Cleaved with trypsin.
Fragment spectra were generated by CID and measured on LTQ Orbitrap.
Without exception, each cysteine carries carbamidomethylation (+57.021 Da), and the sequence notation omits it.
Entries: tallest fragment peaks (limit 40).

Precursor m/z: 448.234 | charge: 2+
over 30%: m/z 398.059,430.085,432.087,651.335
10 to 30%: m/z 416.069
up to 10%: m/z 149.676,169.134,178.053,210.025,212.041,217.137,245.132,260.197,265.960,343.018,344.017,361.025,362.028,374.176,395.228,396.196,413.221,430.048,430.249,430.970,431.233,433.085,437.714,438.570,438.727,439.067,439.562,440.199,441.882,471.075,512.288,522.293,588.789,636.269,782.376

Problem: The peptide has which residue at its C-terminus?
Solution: It is lysine (K).

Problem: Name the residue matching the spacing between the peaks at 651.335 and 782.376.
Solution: A gap of 131.041 fits methionine (M), residue mass 131.040.

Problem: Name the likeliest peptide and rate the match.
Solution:
1. LMEFDIK, probability 0.95

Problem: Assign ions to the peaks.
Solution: y5 651.34, a2 217.14, b5 636.27, b2 245.13, y2 260.20, y6 782.38, y4 522.29, b3 374.18

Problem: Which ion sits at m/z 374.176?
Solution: The peak at m/z 374.176 is assigned to b3, which represents the first 3 residues (LME), charge 1+.